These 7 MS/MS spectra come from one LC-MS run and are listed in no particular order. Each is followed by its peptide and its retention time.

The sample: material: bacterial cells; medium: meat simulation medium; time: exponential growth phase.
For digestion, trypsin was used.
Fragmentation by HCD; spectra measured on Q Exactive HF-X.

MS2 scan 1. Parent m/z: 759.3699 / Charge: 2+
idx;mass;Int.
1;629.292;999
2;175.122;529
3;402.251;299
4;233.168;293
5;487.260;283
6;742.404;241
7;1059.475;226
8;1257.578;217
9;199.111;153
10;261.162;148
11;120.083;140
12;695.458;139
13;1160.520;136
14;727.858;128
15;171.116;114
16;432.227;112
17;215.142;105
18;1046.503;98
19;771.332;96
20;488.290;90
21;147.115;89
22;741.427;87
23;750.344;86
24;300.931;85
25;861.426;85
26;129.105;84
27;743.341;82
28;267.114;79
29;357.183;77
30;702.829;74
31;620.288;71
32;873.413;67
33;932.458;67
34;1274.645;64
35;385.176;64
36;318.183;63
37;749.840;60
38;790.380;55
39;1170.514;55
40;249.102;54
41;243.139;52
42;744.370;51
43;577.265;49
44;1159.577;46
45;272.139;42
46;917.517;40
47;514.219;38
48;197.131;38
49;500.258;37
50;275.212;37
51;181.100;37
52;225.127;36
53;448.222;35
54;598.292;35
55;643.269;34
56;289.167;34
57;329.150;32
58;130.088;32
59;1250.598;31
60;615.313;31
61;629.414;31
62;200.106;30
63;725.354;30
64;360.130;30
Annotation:
* 147.115 = y1
* 487.260 = y4
* 615.313 = y5
* 744.370 = y6
* 873.413 = y7
* 1059.475 = y9
* 1160.520 = y10
* 1257.578 = y11
* 629.292 = y11²⁺
* 702.829 = y12²⁺
* 261.162 = b2
* 129.105 = y1-H2O
* 130.088 = y1-NH3
* 598.292 = y5-NH3
* 620.288 = y11-H2O²⁺
* 233.168 = a2
* 171.116 = PT-CO internal
* 181.100 = PT-H2O internal
* 199.111 = PT internal
* 385.176 = PTGE internal
* 514.219 = PTGEE internal
* 643.269 = PTGEEE internal
* 120.083 = imm. F
Candidate sequences:
1. LFPTGEEEQPNEK | 0.99
Recorded at 36.3 min

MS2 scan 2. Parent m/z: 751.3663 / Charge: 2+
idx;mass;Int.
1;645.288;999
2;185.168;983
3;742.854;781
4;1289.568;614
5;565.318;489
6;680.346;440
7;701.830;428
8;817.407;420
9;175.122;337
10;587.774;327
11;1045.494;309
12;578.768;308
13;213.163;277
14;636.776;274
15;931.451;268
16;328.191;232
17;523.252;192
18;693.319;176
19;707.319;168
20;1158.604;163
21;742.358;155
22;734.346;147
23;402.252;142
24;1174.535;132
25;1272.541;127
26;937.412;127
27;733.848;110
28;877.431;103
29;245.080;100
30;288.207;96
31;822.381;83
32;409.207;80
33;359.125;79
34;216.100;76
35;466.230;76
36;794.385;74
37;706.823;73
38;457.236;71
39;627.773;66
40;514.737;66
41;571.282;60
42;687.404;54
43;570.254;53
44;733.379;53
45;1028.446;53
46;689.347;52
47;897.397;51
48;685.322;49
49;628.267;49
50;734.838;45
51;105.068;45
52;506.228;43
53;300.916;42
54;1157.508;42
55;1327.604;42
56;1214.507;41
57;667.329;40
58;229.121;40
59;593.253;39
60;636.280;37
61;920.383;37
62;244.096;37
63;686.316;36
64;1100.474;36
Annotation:
* 175.122 = y1
* 288.207 = y2
* 402.252 = y3
* 565.318 = y4
* 680.346 = y5
* 817.407 = y6
* 409.207 = y6²⁺
* 931.451 = y7
* 466.230 = y7²⁺
* 1045.494 = y8
* 523.252 = y8²⁺
* 1174.535 = y9
* 587.774 = y9²⁺
* 1289.568 = y10
* 645.288 = y10²⁺
* 701.830 = y11²⁺
* 213.163 = b2
* 328.191 = b3
* 457.236 = b4
* 571.282 = b5
* 685.322 = b6
* 822.381 = b7
* 937.412 = b8
* 1100.474 = b9
* 1327.604 = b11
* 514.737 = y8-NH3²⁺
* 1157.508 = y9-NH3
* 578.768 = y9-H2O²⁺
* 1272.541 = y10-NH3
* 636.280 = y10-H2O²⁺
* 636.776 = y10-NH3²⁺
* 693.319 = y11-NH3²⁺
* 920.383 = b8-NH3
* 185.168 = a2
* 794.385 = a7
* 742.358 = parent-H2O²⁺
* 742.854 = parent-NH3²⁺
* 216.100 = EN-CO internal
* 229.121 = ID internal
* 244.096 = EN internal
* 245.080 = DE internal
* 359.125 = DEN internal
* 506.228 = DYNL internal
Candidate sequences:
1. VIDENNHDYNLR | 0.99
Recorded at 31.8 min

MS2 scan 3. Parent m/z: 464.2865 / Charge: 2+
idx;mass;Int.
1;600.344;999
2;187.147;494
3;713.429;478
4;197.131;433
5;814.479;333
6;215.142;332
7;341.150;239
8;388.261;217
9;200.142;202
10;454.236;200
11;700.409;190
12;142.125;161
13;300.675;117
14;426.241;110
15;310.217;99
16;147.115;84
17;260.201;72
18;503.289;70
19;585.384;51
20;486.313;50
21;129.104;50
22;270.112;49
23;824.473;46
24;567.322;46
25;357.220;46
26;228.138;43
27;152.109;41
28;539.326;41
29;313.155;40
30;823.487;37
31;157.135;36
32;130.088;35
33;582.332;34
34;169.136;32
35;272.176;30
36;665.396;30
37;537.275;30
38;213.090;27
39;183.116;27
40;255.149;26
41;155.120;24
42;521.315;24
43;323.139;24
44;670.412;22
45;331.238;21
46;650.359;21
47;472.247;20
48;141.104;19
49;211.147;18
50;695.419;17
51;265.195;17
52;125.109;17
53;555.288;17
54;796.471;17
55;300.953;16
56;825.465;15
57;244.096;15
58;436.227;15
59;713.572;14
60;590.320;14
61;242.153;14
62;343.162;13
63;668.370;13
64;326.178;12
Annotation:
* 147.115 = y1
* 260.201 = y2
* 331.238 = y3
* 388.261 = y4
* 503.289 = y5
* 600.344 = y6
* 300.675 = y6²⁺
* 713.429 = y7
* 357.220 = y7²⁺
* 814.479 = y8
* 215.142 = b2
* 668.370 = b7
* 129.104 = y1-H2O
* 130.088 = y1-NH3
* 582.332 = y6-H2O
* 695.419 = y7-H2O
* 796.471 = y8-H2O
* 197.131 = b2-H2O
* 310.217 = b3-H2O
* 650.359 = b7-H2O
* 187.147 = a2
* 211.147 = LP internal
* 213.090 = PD internal
* 242.153 = GAI internal
* 244.096 = DGA internal
* 270.112 = PDG internal
* 326.178 = LPD internal
* 341.150 = PDGA internal
* 454.236 = PDGAI internal
Candidate sequences:
1. ITLPDGAIK | 0.99
Recorded at 43.0 min

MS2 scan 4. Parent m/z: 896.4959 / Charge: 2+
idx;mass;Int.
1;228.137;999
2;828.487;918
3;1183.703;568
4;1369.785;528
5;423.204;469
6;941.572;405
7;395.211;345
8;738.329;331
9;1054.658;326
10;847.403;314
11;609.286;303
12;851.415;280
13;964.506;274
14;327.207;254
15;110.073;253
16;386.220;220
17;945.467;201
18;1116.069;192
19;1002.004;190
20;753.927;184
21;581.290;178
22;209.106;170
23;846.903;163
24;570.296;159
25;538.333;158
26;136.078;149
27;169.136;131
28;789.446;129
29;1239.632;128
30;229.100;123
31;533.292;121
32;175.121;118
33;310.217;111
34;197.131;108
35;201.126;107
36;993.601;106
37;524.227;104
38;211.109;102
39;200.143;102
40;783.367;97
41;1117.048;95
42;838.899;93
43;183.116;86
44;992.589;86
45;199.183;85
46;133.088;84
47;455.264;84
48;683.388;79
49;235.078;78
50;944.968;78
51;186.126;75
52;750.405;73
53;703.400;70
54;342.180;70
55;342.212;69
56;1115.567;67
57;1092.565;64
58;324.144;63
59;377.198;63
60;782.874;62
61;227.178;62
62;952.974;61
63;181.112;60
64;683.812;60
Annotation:
* 175.121 = y1
* 828.487 = y7
* 941.572 = y8
* 1054.658 = y9
* 1183.703 = y10
* 1369.785 = y11
* 753.927 = y12²⁺
* 789.446 = y13²⁺
* 423.204 = b4
* 609.286 = b5
* 738.329 = b6
* 851.415 = b7
* 964.506 = b8
* 395.211 = a4
* 581.290 = a5
* 181.112 = AH-CO internal
* 199.183 = II-CO internal
* 209.106 = AH internal
* 227.178 = II internal
* 110.073 = imm. H
Candidate sequences:
1. VDAHWEIIPQIMAIR | 0.99
Recorded at 60.5 min

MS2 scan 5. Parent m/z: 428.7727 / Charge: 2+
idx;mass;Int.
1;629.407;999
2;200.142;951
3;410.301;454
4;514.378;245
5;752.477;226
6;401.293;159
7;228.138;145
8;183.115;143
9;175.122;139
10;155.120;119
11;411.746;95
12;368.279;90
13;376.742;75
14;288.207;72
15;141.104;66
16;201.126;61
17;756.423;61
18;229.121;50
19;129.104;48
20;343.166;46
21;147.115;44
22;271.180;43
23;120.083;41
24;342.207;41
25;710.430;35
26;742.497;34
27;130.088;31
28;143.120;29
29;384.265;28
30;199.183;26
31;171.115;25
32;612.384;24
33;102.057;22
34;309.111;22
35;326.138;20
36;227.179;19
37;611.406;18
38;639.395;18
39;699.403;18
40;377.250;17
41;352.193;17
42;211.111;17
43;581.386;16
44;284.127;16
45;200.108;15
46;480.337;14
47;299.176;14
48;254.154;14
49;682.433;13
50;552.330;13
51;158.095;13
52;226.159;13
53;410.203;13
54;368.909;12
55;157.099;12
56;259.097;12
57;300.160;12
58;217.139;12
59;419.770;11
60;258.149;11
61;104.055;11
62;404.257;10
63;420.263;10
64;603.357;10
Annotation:
* 175.122 = y1
* 288.207 = y2
* 401.293 = y3
* 514.378 = y4
* 629.407 = y5
* 742.497 = y6
* 228.138 = b2
* 343.166 = b3
* 158.095 = y1-NH3
* 271.180 = y2-NH3
* 384.265 = y3-NH3
* 612.384 = y5-NH3
* 211.111 = b2-NH3
* 326.138 = b3-NH3
* 200.142 = a2
* 419.770 = parent-H2O²⁺
* 420.263 = parent-NH3²⁺
* 199.183 = IL-CO internal
* 201.126 = ID-CO internal
* 227.179 = IL internal
* 229.121 = ID internal
* 342.207 = IDI internal
Candidate sequences:
1. NIDILIR | 0.99
Recorded at 49.6 min

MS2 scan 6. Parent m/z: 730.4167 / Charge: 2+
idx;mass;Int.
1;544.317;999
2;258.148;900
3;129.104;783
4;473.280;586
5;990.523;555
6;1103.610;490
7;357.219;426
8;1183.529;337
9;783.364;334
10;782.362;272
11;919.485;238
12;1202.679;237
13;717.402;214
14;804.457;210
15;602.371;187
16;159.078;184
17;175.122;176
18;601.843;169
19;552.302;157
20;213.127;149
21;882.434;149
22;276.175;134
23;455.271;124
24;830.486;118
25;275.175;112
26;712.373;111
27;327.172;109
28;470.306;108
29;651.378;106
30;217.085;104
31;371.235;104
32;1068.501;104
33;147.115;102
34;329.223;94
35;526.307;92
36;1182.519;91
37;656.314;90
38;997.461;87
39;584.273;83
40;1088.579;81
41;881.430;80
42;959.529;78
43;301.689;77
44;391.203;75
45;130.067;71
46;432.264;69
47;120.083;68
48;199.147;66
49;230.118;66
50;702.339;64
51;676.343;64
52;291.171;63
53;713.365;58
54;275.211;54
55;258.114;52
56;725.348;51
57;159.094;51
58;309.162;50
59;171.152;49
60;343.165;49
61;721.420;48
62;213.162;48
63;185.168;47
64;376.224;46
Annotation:
* 147.115 = y1
* 275.211 = y2
* 804.457 = y7
* 919.485 = y8
* 990.523 = y9
* 1103.610 = y10
* 1202.679 = y11
* 601.843 = y11²⁺
* 651.378 = y12²⁺
* 159.078 = b2
* 258.148 = b3
* 357.219 = b4
* 470.306 = b5
* 129.104 = y1-H2O
* 329.223 = a4
* 371.235 = ELK internal
Candidate sequences:
1. SAVVLADGTEELKK | 0.99
Further peaks fit a co-eluting peptide: TDENKNWSQEEIDGIKER (3+, m/z 731.02): y1 175.122, b2 217.085, y3 432.264, y5 602.371, y6 717.402, y7 830.486, y8 959.529, y9 1088.579
Recorded at 37.7 min

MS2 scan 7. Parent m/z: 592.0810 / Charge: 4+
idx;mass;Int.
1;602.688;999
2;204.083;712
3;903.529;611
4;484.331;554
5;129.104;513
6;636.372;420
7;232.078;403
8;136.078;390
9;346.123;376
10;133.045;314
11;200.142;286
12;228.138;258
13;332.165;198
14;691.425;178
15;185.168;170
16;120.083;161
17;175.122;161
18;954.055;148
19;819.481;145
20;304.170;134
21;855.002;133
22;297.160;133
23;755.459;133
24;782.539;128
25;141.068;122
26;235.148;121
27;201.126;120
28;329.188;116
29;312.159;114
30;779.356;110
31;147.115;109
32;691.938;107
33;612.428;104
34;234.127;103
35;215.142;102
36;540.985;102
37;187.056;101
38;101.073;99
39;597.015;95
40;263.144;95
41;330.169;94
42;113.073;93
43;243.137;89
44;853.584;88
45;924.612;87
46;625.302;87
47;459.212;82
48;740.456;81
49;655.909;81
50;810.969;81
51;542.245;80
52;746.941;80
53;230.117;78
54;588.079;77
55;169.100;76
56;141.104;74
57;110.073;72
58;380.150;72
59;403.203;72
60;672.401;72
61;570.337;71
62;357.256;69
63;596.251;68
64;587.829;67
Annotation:
* 175.122 = y1
* 484.331 = y4
* 612.428 = y5
* 782.539 = y7
* 924.612 = y9
* 655.909 = y12²⁺
* 691.425 = y13²⁺
* 755.459 = y14²⁺
* 819.481 = y15²⁺
* 855.002 = y16²⁺
* 570.337 = y16³⁺
* 903.529 = y17²⁺
* 602.688 = y17³⁺
* 954.055 = y18²⁺
* 636.372 = y18³⁺
* 232.078 = b2
* 346.123 = b3
* 459.212 = b4
* 746.941 = y14-NH3²⁺
* 810.969 = y15-NH3²⁺
* 542.245 = b5-H2O
* 133.045 = a1
* 204.083 = a2
* 587.829 = parent-NH3⁴⁺
* 141.104 = PA-CO internal
* 169.100 = PA internal
* 200.142 = NL-CO internal
* 215.142 = LT internal
* 228.138 = NL internal
* 297.160 = PAQ internal
* 329.188 = NLT internal
* 625.302 = PAQQAE internal
* 101.073 = imm. Q
* 588.079 = parent-NH3⁴⁺ iso1
Candidate sequences:
1. C[Carbamidomethyl]ANLTPAQQAEKEAAGLKPVIR | 0.99
Recorded at 45.4 min